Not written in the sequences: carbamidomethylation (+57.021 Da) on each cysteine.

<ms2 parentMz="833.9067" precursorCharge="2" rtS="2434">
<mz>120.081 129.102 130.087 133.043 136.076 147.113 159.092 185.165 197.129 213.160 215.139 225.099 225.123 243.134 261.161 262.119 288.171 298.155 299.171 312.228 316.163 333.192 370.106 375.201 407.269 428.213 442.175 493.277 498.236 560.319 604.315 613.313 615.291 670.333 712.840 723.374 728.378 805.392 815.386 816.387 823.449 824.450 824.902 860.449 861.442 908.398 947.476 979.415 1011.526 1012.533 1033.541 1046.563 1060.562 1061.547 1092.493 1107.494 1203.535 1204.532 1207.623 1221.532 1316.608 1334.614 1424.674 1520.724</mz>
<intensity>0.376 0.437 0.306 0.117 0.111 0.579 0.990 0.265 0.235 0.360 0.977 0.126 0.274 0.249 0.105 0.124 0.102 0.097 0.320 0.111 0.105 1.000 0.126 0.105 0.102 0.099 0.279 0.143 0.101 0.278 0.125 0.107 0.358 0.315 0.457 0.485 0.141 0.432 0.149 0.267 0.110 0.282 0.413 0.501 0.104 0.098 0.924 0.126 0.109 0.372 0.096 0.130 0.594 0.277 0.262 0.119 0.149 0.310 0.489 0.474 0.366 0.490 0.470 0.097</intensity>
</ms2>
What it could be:
  ELGCFLSHYNIWK [99%]
Elemental formula: C78H111N19O20S
Theoretical neutral mass: 1665.7973 Da
Explained intensity: 66%
Protein: Procollagen galactosyltransferase 1 (COLGALT1, Q8NBJ5)
Position in protein: 409-421
Stretches of unproven order: E1-L2, G3-C4
Peak assignments:
147.113 y1
333.192 y2
560.319 y4
723.374 y5
860.449 y6
947.476 y7
1060.562 y8
1207.623 y9
604.315 y9 2+
1424.674 y11
712.840 y11 2+
243.134 b2
1107.494 b9
1221.532 b10
1334.614 b11
129.102 y1-H2O
130.087 y1-NH3
316.163 y2-NH3
225.123 b2-H2O
442.175 b4-H2O
1203.535 b10-H2O
1316.608 b11-H2O
215.139 a2
824.902 p-H2O 2+
225.099 internal SH
261.161 internal FL
120.081 Imm-F
133.043 Imm-C(cam)
136.076 Imm-Y
159.092 Imm-W

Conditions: Taxon: Homo sapiens. Fragmentation = HCD.